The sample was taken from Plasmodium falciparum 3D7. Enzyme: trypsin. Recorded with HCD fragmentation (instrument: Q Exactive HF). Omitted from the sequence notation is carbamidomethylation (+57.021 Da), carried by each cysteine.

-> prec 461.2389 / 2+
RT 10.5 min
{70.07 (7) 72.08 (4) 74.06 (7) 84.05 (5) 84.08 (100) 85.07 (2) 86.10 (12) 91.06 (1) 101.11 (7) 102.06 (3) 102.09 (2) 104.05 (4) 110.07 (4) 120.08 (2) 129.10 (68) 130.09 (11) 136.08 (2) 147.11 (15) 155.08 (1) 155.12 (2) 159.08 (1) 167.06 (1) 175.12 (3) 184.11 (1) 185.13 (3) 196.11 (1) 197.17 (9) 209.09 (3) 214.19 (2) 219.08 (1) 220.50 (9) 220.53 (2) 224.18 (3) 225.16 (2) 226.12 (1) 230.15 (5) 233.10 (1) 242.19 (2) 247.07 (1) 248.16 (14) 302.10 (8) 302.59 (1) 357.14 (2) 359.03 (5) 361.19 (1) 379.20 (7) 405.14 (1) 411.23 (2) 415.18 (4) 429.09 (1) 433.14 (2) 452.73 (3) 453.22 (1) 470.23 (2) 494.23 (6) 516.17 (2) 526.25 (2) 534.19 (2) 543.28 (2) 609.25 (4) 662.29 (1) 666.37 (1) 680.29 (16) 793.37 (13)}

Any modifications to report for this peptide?
No reportable modification.

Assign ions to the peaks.
y1 = 147.11 | y2 = 248.16 | y3 = 379.20 | y4 = 494.23 | y5 = 609.25 | y6 = 680.29 | y7 = 793.37 | b2 = 242.19 | b5 = 543.28 | y1-H2O = 129.10 | y1-NH3 = 130.09 | y2-H2O = 230.15 | y3-H2O = 361.19 | y6-H2O = 662.29 | b2-H2O = 224.18 | b2-NH3 = 225.16 | b4-NH3 = 411.23 | b5-NH3 = 526.25 | a1 = 101.11 | a2 = 214.19 | precursor-NH3++ = 452.73 | internal-ADD = 302.10 | internal-LADD = 415.18 | internal-ADDM = 433.14 | imm T = 74.06 | imm K-NH3 = 84.08 | imm L/I = 86.10 | imm M = 104.05

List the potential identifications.
KLADDMTK 0.99

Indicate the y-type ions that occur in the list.
y1, y2, y3, y4, y5, y6 and y7.

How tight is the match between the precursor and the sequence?
Theoretical m/z 461.2391; mass error -0.5 ppm.